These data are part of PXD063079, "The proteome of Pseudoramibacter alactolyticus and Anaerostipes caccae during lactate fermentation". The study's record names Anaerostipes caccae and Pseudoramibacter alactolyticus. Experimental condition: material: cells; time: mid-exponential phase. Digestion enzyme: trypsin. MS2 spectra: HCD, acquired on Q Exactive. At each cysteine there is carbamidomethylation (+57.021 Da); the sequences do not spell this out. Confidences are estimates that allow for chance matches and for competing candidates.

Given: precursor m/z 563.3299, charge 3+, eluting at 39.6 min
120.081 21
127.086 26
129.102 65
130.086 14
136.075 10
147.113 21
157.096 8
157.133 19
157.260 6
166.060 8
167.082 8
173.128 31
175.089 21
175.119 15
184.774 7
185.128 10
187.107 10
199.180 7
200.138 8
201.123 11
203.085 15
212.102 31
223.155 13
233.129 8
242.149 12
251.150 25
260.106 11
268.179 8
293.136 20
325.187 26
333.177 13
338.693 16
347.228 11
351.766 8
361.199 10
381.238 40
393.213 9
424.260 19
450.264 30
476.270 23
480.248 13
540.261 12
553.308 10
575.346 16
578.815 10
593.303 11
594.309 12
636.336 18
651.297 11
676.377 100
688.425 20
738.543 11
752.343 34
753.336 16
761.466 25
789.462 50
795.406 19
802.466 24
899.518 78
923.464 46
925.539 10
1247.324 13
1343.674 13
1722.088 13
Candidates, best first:
#1 KRYDLIPNLVETVK (prob. 0.99)
Formula: C77H130N20O22
Calculated monoisotopic mass: 1686.9669 Da
Error: +0.6 ppm
Intensity explained: 41%
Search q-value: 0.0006
Residues the ladder does not order: K1-L5, L9-V10, T12-V13
Peak assignments: b5 at 676.377 | y8 at 899.518 | y1-H2O at 129.102 | b6 at 789.462 | y8 2+ at 450.264 | int(IPN) at 325.187 | a6 at 761.466 | y7 at 802.466 | y4 at 476.270 | y1 at 147.113 | y6 at 688.425 | b5 2+ at 338.693 | y1-NH3 at 130.086 | y3 at 347.228 | imm Y at 136.075 | b2-NH3 at 268.179